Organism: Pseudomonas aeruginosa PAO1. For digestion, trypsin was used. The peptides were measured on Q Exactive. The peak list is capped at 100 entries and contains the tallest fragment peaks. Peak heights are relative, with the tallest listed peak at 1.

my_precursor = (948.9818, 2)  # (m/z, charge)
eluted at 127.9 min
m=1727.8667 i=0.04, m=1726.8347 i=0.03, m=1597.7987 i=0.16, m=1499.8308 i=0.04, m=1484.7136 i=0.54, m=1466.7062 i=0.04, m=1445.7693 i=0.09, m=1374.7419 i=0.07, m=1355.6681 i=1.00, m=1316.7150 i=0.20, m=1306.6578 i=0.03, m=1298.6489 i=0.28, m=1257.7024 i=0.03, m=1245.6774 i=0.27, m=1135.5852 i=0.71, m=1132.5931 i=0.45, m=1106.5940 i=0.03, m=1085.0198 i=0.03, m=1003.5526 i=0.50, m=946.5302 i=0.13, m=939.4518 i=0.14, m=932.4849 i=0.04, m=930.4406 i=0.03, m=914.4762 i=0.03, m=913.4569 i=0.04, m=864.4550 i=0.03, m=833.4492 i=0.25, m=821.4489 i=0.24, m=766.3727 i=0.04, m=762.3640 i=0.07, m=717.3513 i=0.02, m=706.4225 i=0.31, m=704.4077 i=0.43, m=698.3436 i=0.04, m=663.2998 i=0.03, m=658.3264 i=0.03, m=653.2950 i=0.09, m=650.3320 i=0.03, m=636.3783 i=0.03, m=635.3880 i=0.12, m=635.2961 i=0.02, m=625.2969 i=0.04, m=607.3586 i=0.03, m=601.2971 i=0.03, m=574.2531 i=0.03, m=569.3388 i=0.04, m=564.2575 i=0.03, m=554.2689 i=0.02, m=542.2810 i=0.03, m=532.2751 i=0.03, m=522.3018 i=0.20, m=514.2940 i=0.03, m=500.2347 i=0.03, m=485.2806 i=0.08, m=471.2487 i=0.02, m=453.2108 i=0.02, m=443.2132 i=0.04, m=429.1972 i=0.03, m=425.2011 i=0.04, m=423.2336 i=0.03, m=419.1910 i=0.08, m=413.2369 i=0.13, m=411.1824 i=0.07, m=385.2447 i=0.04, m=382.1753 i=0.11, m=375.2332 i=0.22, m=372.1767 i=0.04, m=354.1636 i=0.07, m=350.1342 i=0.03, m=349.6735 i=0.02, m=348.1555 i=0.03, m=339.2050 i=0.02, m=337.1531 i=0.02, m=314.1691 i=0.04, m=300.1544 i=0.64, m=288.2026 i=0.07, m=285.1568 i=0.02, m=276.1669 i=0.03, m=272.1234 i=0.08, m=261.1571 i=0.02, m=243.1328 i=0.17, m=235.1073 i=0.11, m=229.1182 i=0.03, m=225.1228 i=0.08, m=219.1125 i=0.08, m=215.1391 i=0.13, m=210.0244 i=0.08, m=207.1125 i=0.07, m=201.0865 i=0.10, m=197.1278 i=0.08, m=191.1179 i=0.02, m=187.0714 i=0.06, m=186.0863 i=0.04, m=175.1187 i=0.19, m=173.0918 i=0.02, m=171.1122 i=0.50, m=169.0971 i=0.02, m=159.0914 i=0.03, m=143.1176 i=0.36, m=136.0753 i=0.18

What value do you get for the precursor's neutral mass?
M = (m/z − 1.00728) × 2 = 1895.949 Da.

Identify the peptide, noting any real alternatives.
AVELEGYWQDALFSLR 0.99

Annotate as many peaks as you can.
136.0753 [immonium Y], 143.1176 [a2], 159.0914 [immonium W], 171.1122 [b2], 175.1187 [y1], 187.0714 [EG internal], 215.1391 [EL-CO internal], 225.1228 [EL-H2O internal], 229.1182 [VE internal], 243.1328 [EL internal], 261.1571 [LF internal], 288.2026 [y2], 300.1544 [b3], 350.1342 [EGY internal], 354.1636 [ELE-H2O internal], 372.1767 [ELE internal], 375.2332 [y3], 385.2447 [a4], 413.2369 [b4], 429.1972 [ELEG internal], 522.3018 [y4], 542.2810 [b5], 635.3880 [y5], 706.4225 [y6], 762.3640 [b7], 821.4489 [y7], 913.4569 [y15²⁺], 930.4406 [b8-H2O], 932.4849 [y8-NH3], 1135.5852 [y9], 1298.6489 [y10], 1355.6681 [y11], 1466.7062 [y12-H2O], 1484.7136 [y12], 1597.7987 [y13], 1726.8347 [y14]
Looks chimeric with: AYFAEALEGLEPALFTR/2 at m/z 949.49, with 235.1073 [b2], 276.1669 [y2], 382.1753 [b3], 423.2336 [y3], 453.2108 [b4], 607.3586 [y5], 653.2950 [b6], 704.4077 [y6], 766.3727 [b7], 833.4492 [y7], 946.5302 [y8], 1003.5526 [y9], 1132.5931 [y10], 1245.6774 [y11], 1316.7150 [y12]